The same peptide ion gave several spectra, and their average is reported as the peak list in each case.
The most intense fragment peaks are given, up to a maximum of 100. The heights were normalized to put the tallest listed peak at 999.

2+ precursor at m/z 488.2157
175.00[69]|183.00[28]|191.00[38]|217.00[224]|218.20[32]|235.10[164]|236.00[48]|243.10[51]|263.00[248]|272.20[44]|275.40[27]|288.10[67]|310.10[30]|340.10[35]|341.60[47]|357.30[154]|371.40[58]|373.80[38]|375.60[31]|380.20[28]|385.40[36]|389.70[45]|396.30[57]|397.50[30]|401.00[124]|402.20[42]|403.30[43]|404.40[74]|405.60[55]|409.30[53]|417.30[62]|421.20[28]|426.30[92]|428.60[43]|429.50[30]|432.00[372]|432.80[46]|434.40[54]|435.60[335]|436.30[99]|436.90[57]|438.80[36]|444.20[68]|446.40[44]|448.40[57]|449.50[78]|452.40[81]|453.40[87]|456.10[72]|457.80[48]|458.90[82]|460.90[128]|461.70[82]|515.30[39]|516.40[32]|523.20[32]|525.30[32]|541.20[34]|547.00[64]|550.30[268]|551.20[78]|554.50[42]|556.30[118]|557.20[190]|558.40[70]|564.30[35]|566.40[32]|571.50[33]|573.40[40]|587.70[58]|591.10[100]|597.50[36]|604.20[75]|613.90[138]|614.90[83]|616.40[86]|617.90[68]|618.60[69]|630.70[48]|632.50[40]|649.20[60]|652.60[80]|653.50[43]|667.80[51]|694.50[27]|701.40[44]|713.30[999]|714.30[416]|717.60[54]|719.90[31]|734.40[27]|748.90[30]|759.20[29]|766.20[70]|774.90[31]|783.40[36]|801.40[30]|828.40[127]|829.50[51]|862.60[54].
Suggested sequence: FDYDM[Oxidation]LR, very high, 99%
Molecular formula: C43H62N10O14S
Matched intensity: 37%
Backbone bonds with an ion: 5 of 6
Taxon: Schizosaccharomyces pombe
Residues whose order the peaks leave open: M5-L6
What each peak is:
435.60	y3
550.30	y4
713.30	y5
357.30	y5++
828.40	y6
263.00	b2
426.30	b3
541.20	b4
801.40	b6
523.20	b4-H2O
783.40	b6-H2O
235.10	a2
551.20	y4 M+1
714.30	y5 M+1
829.50	y6 M+1

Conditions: The sample was prepared from Schizosaccharomyces pombe. MS/MS fragmentation: CID. Fragment m/z values are accurate only to about 0.5.